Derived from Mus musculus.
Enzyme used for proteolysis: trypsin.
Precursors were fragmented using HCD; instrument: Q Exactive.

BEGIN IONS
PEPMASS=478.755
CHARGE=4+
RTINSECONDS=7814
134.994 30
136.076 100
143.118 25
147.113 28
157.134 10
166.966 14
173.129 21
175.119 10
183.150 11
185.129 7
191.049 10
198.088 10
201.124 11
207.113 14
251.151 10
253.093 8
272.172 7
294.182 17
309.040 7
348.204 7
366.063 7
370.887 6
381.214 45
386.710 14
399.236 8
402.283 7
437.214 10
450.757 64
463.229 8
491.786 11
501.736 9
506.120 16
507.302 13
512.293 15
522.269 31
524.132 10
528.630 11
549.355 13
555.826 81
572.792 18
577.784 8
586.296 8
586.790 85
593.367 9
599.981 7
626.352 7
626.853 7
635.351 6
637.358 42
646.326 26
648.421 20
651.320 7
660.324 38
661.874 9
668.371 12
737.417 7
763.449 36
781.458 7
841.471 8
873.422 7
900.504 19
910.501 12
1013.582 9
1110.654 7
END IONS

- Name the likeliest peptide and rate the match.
  GILYRTHSDQ(+0.98)FLVSFK
Posterior probability: 98%

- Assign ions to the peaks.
  Imm-Y at 136.076, a2 at 143.118, y1 at 147.113, y2 at 294.182, y3 at 381.214, b9++ at 522.269, b10-H2O++ at 577.784, b10++ at 586.790, y5 at 593.367, y11-H2O++ at 646.326, b11-H2O++ at 651.320, b11++ at 660.324, b7 at 841.471

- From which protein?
  ATP synthase F(1) complex subunit gamma, mitochondrial (Atp5f1c, Q91VR2), residues 139 to 154.

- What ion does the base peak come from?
  m/z 136.076, ion Imm-Y, the immonium ion of tyrosine.